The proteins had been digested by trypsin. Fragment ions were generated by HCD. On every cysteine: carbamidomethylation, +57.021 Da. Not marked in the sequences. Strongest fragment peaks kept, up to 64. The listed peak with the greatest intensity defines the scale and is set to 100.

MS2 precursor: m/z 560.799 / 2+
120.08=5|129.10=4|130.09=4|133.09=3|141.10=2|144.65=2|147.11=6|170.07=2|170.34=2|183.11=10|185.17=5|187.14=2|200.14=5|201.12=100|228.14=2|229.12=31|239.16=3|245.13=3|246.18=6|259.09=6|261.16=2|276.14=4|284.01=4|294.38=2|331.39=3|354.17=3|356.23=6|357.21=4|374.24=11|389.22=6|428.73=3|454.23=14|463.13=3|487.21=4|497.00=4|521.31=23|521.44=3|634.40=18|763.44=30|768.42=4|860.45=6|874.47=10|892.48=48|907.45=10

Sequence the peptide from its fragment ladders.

Precursor m/z 560.799 at 2+ works out to 1119.583 Da neutral mass.

The y ladder begins at 19.018 (water plus a proton) and is read from the C-terminus:
y1 147.11: +128.09 = K
y2 246.18: +99.07 = V
y3 374.24: +128.06 = Q
y4 521.31: +147.07 = F
y5 634.40: +113.09 = L/I
y6 763.44: +129.04 = E
y7 892.48: +129.04 = E
From the final y ion to the full peptide (MH+): 228.11 = a gap that could be D + L/I, or E + V, or M + P

Start at 1.007 (a proton) and follow the b series from the N-terminus:
b2 229.12: +228.11 = a gap that could be D + L/I, or E + V, or M + P
b4 487.21: +258.09 = perhaps E + E

What the steps support is [228.11]EELFQVK; they leave the rest open. Any L could be I.

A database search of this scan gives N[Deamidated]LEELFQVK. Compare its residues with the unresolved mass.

N[Deamidated]L weighs 228.111, for the gap of 228.11.
The whole peptide comes to 1119.581 Da, against 1119.583 measured.

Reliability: very strong
Peak assignments: 147.11 -> y1, 246.18 -> y2, 374.24 -> y3, 521.31 -> y4, 261.16 -> y4^2+, 634.40 -> y5, 763.44 -> y6, 892.48 -> y7, 229.12 -> b2, 487.21 -> b4, 129.10 -> y1-18, 130.09 -> y1-17, 356.23 -> y3-18, 357.21 -> y3-17, 874.47 -> y7-18, 201.12 -> a2, 200.14 -> internal QV-28, 228.14 -> internal QV, 259.09 -> internal EE, 276.14 -> internal FQ, 389.22 -> internal LFQ, 120.08 -> imm(F)